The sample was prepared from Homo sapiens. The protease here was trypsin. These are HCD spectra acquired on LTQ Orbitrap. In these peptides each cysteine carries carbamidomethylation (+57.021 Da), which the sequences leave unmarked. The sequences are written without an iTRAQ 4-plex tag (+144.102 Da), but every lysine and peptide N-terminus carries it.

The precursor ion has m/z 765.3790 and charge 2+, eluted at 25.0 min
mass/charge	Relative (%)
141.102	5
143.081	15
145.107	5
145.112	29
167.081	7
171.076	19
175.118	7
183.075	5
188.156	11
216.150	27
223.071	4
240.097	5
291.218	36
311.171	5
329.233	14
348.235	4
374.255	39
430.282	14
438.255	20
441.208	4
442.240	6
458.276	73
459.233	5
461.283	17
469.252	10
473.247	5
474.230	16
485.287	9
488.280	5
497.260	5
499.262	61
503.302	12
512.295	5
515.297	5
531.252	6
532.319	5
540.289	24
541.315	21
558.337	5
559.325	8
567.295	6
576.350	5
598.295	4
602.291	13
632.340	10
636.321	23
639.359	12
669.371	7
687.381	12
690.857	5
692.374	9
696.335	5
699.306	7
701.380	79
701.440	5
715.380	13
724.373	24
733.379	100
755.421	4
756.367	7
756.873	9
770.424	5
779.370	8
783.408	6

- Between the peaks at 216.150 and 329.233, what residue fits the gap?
  The residue mass of leucine or isoleucine (L/I) is 113.084, which matches the gap of 113.083.

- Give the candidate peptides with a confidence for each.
  ALETQM(ox)EEM(ox)K
ID confidence: 90%

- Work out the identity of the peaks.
  291.218: y1 +K; 438.255: y2 +M(ox); 567.295: y3 +E; 696.335: y4 +E; 216.150: b1 +A; 329.233: b2 +L; 458.276: b3 +E; 559.325: b4 +T; 687.381: b5 +Q; 374.255: y2-CH4SO; 503.302: y3-CH4SO; 632.340: y4-CH4SO; 541.315: b4-H2O; 669.371: b5-H2O; 770.424: b6-CH4SO; 188.156: a1; 430.282: a3; 733.379: parent-CH4SO(2+); 756.367: parent-H2O(2+); 756.873: parent-NH3(2+)